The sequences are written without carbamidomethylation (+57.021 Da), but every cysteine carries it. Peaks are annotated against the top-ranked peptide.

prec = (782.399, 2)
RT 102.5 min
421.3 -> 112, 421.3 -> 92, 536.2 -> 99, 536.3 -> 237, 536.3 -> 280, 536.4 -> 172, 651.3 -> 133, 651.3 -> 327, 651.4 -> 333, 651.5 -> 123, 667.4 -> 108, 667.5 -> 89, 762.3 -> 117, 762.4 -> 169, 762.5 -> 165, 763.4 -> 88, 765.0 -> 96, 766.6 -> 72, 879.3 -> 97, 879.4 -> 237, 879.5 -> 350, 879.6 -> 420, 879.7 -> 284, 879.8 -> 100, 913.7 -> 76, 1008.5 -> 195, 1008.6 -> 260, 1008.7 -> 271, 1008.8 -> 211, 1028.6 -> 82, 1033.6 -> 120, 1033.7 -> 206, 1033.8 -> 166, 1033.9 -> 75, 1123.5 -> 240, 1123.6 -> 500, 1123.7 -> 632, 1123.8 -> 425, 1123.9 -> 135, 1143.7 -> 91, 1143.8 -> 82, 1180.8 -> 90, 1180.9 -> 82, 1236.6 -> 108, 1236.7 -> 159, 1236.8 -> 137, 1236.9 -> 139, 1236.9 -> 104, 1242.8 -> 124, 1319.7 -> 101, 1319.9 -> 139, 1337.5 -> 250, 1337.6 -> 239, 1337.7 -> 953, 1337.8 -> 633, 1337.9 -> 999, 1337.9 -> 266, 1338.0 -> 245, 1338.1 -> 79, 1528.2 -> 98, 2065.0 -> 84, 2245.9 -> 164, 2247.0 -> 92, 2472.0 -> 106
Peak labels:
- y3 +VFR, 421.3
- y4 +D, 536.3
- y5 +D, 651.4
- y7 +VE, 879.6
- y8 +E, 1008.7
- y9 +D, 1123.7
- y10 +L, 1236.7
- y11 +T, 1337.9
- b8, 913.7
- b9 +D, 1028.6
- b10 +D, 1143.7
- b11 +V, 1242.8
- y6-H2O, 762.4
- y11-H2O, 1319.9
- b6-H2O, 667.4
- b7-H2O, 766.6
ID: IITLDEVEDDVFR - probable
Modified residues: none
Calculated mass: 1562.7828 Da
Matched intensity: 30%
Protein match: Glucose-specific phosphotransferase enzyme IIA component (crr, A0AAE2EJD7)
Neutral mass: 1562.783 Da

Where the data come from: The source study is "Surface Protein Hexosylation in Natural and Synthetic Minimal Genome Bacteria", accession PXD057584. Species in the dataset: Mycoplasmoides genitalium G37 and Mycoplasma mycoides subsp. capri str. GM12. The sample: strain: JCVI-Syn3A; material: membrane-enriched cell fraction; genotype: synthetic minimal genome; medium: SP4 medium with 3 mg/mL maltose; time: stationary phase; extract: trypsin/Lys-C digest, C18 cleanup. Proteolytic enzyme: trypsin. Spectrometer: LTQ Orbitrap Velos Pro. Fragment masses are of low resolution, good to about 0.5 m/z.